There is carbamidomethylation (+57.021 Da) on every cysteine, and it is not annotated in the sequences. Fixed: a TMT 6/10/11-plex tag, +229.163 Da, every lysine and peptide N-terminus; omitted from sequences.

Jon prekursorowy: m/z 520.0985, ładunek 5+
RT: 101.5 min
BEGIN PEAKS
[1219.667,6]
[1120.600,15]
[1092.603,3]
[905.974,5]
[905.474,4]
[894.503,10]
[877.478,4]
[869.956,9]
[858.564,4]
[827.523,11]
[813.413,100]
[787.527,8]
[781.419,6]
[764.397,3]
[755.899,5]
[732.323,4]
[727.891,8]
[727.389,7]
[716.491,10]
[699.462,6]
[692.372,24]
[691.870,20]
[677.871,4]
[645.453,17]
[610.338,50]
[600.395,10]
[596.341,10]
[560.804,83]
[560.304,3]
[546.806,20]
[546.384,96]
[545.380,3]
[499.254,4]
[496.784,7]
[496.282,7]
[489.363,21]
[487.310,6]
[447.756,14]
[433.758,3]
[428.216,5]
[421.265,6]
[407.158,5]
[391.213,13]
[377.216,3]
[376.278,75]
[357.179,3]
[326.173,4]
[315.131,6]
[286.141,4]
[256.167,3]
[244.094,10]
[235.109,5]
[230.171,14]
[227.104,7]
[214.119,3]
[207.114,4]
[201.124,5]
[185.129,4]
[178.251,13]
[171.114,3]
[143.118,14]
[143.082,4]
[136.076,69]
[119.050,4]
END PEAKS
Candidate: HREEIPEVYAGDIAAAVGLK
Confidence: firm
Lower-ranked matches: n/a
Formula: C111[13C]8H192N28[15N]2O34
Explained intensity: 87%
Bond coverage: 16 of 19
Precursor neutral mass: 2595.456 Da
Cleavage: one end was not made by the enzyme
Order not shown by the fragments: H1-E4
Fragment matches: 376.278 is y1; 489.363 is y2; 546.384 is y3; 645.453 is y4; 716.491 is y5; 787.527 is y6; 858.564 is y7; 781.419 is b4; 391.213 is b4^2; 894.503 is b5; 447.756 is b5^2; 496.282 is b6^2; 1120.600 is b7; 560.804 is b7^2; 1219.667 is b8; 610.338 is b8^2; 691.870 is b9^2; 727.389 is b10^2; 755.899 is b11^2; 813.413 is b12^2; 869.956 is b13^2; 905.474 is b14^2; 699.462 is y5-17; 764.397 is b4-17; 877.478 is b5-17; 1092.603 is a7; 143.082 is int(AA); 143.118 is int(AV-28); 171.114 is int(AV); 185.129 is int(IA); 207.114 is int(YA-28); 214.119 is int(AAA); 227.104 is int(PE); 235.109 is int(YA); 244.094 is int(AGD); 256.167 is int(IAA); 286.141 is int(GDI); 326.173 is int(PEV); 357.179 is int(AGDI); 407.158 is int(YAGD); 136.076 is Y immonium; 230.171 is whole tag; 496.784 is b6^2 M+1; 692.372 is b9^2 M+1; 727.891 is b10^2 M+1; 905.974 is b14^2 M+1

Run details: The sample analysed here came from Desulfitobacterium hafniense DCB-2. Protease for the digest: trypsin. MS/MS on Orbitrap Fusion Lumos, fragmentation by HCD.